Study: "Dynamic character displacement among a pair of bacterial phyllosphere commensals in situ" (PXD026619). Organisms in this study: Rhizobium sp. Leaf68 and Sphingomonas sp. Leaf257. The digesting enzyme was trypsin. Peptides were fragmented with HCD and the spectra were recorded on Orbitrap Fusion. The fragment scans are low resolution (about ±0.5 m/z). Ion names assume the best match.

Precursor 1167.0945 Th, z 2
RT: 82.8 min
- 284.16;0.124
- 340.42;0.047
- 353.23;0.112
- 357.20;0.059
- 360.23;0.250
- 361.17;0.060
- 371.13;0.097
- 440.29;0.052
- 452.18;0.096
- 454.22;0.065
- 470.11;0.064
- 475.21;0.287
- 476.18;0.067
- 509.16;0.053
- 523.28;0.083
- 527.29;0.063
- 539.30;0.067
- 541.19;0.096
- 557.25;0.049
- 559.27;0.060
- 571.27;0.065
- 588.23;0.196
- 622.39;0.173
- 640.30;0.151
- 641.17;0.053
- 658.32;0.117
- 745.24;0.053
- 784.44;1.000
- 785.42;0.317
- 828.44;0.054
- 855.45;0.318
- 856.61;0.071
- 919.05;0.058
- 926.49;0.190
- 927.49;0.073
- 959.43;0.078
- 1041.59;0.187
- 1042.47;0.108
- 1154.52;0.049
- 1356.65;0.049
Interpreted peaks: 784.44 y7, 855.45 y8, 785.42 y7 isotope, 475.21 y4, 360.23 y3, 588.23 y5, 926.49 y9, 1041.59 y10, 284.16 b3-H2O, 658.32 b7-H2O, 1042.47 y10 isotope, 371.13 b4-H2O, 959.43 b10-H2O, 927.49 y9 isotope, 856.61 y8 isotope, 476.18 y4 isotope, 571.27 y5-NH3, 559.27 b6-H2O, 745.24 b8-H2O, 1356.65 y13, 1154.52 y11
Candidate: TSISTSVSTLSDIDAAPVIDQGR [strong, 90%]
Mods: none | Chemical formula: C97H165N27O39 | Error: -0.6 ppm | Intensity explained: 72% | Bonds covered: 9 of 22 | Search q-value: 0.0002 | Neutral mass: 2332.174 Da